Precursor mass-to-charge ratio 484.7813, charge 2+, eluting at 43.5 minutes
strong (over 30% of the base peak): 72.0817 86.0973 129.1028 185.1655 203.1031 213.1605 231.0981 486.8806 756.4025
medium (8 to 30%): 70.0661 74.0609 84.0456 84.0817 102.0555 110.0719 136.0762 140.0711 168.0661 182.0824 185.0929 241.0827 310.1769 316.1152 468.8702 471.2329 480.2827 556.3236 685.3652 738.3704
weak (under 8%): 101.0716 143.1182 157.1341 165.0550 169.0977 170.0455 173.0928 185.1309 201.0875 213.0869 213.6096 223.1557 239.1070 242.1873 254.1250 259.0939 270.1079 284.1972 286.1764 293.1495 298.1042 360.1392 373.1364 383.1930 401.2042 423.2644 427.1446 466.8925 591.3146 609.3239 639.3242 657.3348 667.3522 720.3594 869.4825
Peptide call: VLAENRPAV, probability 99%
Mods: none
Chemical formula: C42H73N13O13
Monoisotopic mass: 967.5451 Da
Explained intensity: 50%
Bond coverage: 5 of 8
Source protein: V-type proton ATPase 116 kDa subunit a 3 (TCIRG1, Q13488)
Location: 421-429
Organism: Homo sapiens
Measured neutral mass: 967.548 Da
Peak labels:
185.17  a2
756.40  y7
86.10  Imm-L/I
72.08  Imm-V
213.16  b2
556.32  y5
685.37  y6
102.06  Imm-E
70.07  Imm-P
471.23  int AENR
84.05  Imm-E-H2O
286.18  y3
157.13  int LA-CO
201.09  int AE
185.13  int LA
173.09  int AE-CO
869.48  y8
667.35  y6-H2O
284.20  b3
169.10  int PA

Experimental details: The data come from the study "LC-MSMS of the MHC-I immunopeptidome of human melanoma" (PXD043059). Taxonomy: Homo sapiens. Recorded for this sample: extract: MHC class I immunoprecipitated peptides. Enzyme: none (no digestion step). Recorded on orbitrap.